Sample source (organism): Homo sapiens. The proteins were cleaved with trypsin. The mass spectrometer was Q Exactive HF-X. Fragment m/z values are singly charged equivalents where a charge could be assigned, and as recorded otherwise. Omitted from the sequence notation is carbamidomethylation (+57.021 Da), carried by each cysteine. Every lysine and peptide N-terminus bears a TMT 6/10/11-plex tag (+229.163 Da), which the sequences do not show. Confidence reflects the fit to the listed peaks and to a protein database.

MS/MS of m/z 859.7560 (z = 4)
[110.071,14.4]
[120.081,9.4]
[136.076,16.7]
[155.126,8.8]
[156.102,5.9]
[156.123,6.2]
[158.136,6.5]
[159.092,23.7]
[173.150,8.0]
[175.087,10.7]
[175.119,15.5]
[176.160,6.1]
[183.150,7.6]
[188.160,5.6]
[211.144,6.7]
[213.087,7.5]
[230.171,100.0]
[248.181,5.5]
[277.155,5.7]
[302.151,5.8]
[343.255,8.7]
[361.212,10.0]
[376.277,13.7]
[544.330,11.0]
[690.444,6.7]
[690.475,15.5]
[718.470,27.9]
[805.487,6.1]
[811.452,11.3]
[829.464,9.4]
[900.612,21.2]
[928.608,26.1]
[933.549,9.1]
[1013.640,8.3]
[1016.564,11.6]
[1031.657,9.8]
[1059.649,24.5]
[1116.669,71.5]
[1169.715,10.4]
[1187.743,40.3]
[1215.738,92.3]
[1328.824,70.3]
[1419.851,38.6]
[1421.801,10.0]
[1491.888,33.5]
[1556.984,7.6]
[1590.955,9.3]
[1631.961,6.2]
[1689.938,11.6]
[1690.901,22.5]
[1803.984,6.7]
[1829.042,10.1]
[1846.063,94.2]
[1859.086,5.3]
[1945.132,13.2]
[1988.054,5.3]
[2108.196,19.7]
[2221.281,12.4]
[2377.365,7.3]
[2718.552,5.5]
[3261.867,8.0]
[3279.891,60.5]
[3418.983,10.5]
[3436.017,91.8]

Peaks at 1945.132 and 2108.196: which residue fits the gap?
A difference of 163.064 is observed; it matches tyrosine (Y), residue mass 163.063.

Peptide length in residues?
Number of residues: 21.

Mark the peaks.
{"175.119": "y1 +R", "933.549": "y5", "1419.851": "y7 +KE", "1846.063": "y11", "1945.132": "y12 +V", "2108.196": "y13 +Y", "2221.281": "y14 +I", "2377.365": "y16 +GV", "2718.552": "y19 +PLM", "361.212": "b1 +M", "718.470": "b2 +K", "928.608": "b4 +PL", "1059.649": "b5 +M", "1116.669": "b6 +G", "1215.738": "b7 +V", "1328.824": "b8 +I", "1491.888": "b9 +Y", "1590.955": "b10 +V", "1829.042": "y11-NH3", "690.475": "a2", "900.612": "a4", "1031.657": "a5", "1187.743": "a7", "3436.017": "precursor", "183.150": "PL-CO internal", "211.144": "PL internal", "277.155": "IY internal", "136.076": "imm. Y", "159.092": "imm. W", "230.171": "cleaved tag"}

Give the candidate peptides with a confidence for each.
MKPLMGVIYVPLTDKEKQWSR 0.99

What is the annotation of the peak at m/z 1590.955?
The peak at m/z 1590.955 is b10: the first 10 residues (MKPLMGVIYV), charge 1+.

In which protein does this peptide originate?
Protein-L-isoaspartate(D-aspartate) O-methyltransferase (PCMT1, P22061), residues 205 to 225.

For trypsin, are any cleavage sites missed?
Total missed: 2 (after K15 and K17).